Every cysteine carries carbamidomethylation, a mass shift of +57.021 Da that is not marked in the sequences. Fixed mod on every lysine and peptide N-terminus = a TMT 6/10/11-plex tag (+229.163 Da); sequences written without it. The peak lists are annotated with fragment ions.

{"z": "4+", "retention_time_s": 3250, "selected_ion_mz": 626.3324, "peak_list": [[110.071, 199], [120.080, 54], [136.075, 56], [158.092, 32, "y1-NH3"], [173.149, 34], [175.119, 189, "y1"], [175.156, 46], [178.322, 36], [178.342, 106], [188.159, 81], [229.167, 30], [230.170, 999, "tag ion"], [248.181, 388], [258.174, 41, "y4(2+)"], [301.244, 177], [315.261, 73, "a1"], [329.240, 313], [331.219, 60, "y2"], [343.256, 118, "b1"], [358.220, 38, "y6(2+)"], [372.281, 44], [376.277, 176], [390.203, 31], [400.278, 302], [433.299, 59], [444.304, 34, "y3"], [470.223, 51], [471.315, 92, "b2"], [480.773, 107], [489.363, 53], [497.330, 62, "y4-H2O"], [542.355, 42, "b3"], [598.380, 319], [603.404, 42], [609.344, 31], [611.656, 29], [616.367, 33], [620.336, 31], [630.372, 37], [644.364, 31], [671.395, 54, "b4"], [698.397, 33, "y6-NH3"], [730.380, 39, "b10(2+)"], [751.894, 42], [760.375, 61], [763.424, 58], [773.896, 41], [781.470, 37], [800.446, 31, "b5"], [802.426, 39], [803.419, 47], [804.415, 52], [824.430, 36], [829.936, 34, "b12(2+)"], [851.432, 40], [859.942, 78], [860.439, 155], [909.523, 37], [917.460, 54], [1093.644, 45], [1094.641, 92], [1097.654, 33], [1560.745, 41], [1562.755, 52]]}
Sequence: LQAEEETRLCAQEAEALRR [99%]
Mass error: +5.8 ppm; Share of listed intensity explained: 33%; Source protein: Synemin (SYNM, O15061); Neutral mass: 2501.300 Da; Residues whose order the peaks leave open: E6-C10, A11-Q12, A14-E15

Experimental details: Sample source (organism): Homo sapiens. Sample conditions: material: lower extremity artery. Protease for the digest: trypsin. Spectra were recorded on TripleTOF 5600 using HCD fragmentation.